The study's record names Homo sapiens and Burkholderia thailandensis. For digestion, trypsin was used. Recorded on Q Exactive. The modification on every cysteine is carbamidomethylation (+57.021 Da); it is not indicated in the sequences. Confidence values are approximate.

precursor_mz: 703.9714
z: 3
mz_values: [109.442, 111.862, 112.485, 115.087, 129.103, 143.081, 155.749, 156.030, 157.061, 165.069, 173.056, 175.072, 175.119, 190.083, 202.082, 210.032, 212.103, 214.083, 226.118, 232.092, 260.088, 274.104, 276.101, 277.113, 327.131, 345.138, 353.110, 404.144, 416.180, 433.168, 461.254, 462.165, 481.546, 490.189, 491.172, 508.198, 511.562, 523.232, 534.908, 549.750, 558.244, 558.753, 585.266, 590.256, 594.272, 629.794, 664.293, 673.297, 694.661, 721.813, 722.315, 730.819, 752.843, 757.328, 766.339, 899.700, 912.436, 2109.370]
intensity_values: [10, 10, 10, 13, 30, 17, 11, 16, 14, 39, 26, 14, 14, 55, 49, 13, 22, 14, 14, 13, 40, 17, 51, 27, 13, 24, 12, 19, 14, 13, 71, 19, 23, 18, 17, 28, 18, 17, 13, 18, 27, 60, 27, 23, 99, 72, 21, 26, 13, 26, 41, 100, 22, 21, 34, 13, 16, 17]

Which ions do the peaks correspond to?
* 115.087 = AA-CO internal
* 143.081 = AA internal
* 157.061 = SS-H2O internal
* 173.056 = y2-NH3
* 175.072 = SS internal
* 190.083 = y2
* 202.082 = SN internal
* 212.103 = b2-CH4SO
* 214.083 = SGS-H2O internal
* 226.118 = PQ internal
* 232.092 = SGS internal
* 260.088 = y3-NH3
* 274.104 = ASD internal
* 276.101 = b2
* 277.113 = y3
* 345.138 = AASD internal
* 404.144 = y5-NH3
* 462.165 = b4
* 490.189 = y6-H2O
* 491.172 = y6-NH3
* 508.198 = y6
* 523.232 = b9^2
* 549.750 = b10-H2O^2
* 558.753 = b10^2
* 585.266 = b11-H2O^2
* 590.256 = b5
* 594.272 = b11^2
* 629.794 = b12^2
* 664.293 = b13-H2O^2
* 673.297 = b13^2
* 721.813 = b14-H2O^2
* 722.315 = b14-NH3^2
* 730.819 = b14^2
* 757.328 = b15-H2O^2
* 766.339 = b15^2

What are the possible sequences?
M[Oxidation]QADKPQTEAAASDAASGSSNG
Probability correct: 99%

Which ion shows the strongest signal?
m/z 730.819 is assigned as b14^2, that is, the first 14 residues (MQADKPQTEAAASD), charge 2+.

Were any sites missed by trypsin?
There are none.

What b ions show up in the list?
b2, b4, b5, b9, b10, b11, b12, b13, b14 and b15.

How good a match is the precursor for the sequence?
The calculated value is m/z 703.9712, and the resulting error is +0.3 ppm.